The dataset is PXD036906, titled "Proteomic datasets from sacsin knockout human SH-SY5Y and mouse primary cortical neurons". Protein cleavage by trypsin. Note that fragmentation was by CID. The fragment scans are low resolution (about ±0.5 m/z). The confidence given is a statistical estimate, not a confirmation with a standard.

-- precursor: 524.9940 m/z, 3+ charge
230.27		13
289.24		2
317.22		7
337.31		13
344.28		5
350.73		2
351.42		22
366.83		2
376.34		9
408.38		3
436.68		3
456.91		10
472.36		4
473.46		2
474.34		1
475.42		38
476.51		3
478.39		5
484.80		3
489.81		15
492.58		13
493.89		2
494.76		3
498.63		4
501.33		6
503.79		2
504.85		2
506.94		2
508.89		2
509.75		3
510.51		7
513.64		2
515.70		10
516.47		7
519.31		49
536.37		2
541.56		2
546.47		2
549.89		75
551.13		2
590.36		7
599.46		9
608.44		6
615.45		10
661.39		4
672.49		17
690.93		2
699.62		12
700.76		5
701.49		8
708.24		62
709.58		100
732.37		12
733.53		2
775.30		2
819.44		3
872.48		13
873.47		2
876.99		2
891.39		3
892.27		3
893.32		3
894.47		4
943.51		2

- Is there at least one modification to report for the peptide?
  Yes, this peptide carries a TMT 6/10/11-plex tag on the N-terminus, a TMT 6/10/11-plex tag on K2 and a TMT 6/10/11-plex tag on K8.

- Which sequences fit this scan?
  [TMT6plex]-NK[TMT6plex]PNADVK[TMT6plex], 0.99

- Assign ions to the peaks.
  376.34 = y1 | 475.42 = y2 | 590.36 = y3 | 661.39 = y4 | 872.48 = y6 | 436.68 = y6^2 | 615.45 = y7^2 | 344.28 = b1 | 701.49 = b2 | 351.42 = b2^2 | 456.91 = b4^2 | 492.58 = b5^2 | 549.89 = b6^2 | 599.46 = b7^2 | 519.31 = p-H2O^3 | 476.51 = y2 M+1 | 873.47 = y6 M+1